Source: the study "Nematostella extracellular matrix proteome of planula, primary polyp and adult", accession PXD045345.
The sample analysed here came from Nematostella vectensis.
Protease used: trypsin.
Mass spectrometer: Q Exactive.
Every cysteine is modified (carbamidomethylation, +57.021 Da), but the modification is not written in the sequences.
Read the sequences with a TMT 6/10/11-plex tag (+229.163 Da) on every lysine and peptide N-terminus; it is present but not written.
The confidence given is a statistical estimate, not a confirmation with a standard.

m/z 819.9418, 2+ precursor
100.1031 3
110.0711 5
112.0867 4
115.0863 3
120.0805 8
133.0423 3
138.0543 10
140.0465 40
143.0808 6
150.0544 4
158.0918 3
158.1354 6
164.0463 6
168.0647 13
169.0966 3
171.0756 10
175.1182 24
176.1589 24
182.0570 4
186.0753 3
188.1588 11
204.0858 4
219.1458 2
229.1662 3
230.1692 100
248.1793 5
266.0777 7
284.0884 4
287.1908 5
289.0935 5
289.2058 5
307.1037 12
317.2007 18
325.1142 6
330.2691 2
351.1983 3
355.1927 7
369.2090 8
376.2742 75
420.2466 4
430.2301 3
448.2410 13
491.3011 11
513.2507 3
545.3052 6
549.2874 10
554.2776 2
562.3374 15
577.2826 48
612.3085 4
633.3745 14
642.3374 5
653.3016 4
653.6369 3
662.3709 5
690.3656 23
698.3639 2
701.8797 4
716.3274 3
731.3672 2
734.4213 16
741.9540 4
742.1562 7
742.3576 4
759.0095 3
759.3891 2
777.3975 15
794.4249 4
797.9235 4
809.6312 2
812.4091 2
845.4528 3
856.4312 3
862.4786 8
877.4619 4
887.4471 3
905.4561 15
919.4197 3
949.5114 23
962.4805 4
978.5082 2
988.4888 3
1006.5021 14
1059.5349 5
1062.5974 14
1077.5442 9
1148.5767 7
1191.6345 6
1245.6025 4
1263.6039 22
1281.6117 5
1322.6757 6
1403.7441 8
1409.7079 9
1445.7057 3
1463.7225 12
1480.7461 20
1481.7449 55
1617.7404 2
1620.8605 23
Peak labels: 376.2742 [y1+] | 491.3011 [y2+] | 562.3374 [y3+] | 633.3745 [y4+] | 734.4213 [y5+] | 862.4786 [y6+] | 949.5114 [y7+] | 1062.5974 [y8+] | 1191.6345 [y9+] | 1322.6757 [y10+] | 317.2007 [b1+] | 448.2410 [b2+] | 577.2826 [b3+] | 690.3656 [b4+] | 777.3975 [b5+] | 905.4561 [b6+] | 1006.5021 [b7+] | 1077.5442 [b8+] | 1148.5767 [b9+] | 1263.6039 [b10+] | 545.3052 [y3-NH3+] | 845.4528 [y6-NH3+] | 430.2301 [b2-H2O+] | 759.3891 [b5-H2O+] | 887.4471 [b6-H2O+] | 988.4888 [b7-H2O+] | 1059.5349 [b8-H2O+] | 1245.6025 [b10-H2O+] | 289.2058 [a1+] | 420.2466 [a2+] | 549.2874 [a3+] | 662.3709 [a4+] | 877.4619 [a6+] | 978.5082 [a7+] | 115.0863 [int AA-CO] | 143.0808 [int AA] | 230.1692 [whole tag]
Proposed peptide: SMELSQTAADK (0.99)
Mods: only the fixed ones
Chemical formula: C63[13C]8H121N15[15N]2O24S
Cleavages seen: 10 of 10
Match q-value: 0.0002
Organism: Nematostella vectensis